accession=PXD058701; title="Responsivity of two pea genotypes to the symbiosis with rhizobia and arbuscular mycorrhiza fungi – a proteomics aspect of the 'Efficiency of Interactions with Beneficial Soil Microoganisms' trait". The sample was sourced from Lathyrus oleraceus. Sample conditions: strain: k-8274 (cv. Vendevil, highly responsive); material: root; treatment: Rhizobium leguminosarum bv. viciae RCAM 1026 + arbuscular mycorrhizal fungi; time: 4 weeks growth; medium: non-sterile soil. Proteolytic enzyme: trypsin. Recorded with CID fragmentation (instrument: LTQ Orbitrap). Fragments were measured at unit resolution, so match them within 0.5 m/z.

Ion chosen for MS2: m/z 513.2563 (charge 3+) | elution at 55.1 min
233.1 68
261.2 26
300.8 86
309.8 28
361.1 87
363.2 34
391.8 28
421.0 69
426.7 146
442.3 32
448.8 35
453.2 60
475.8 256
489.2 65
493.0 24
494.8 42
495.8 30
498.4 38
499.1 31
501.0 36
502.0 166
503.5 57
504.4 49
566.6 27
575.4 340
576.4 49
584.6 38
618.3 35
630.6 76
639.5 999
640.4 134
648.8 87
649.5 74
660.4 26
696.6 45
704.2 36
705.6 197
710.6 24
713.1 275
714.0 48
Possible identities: {"IFKDEASEEKGER": 0.99}
Molecular formula: C65H104N18O25 | Calculated mass: 1536.7420 Da | Share of listed intensity explained: 59% | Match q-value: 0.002
Fragment matches:
361.1 → y3
489.2 → y4
618.3 → y5
453.2 → y8++
575.4 → y10++
639.5 → y11++
426.7 → y11+++
713.1 → y12++
475.8 → y12+++
261.2 → b2
233.1 → a2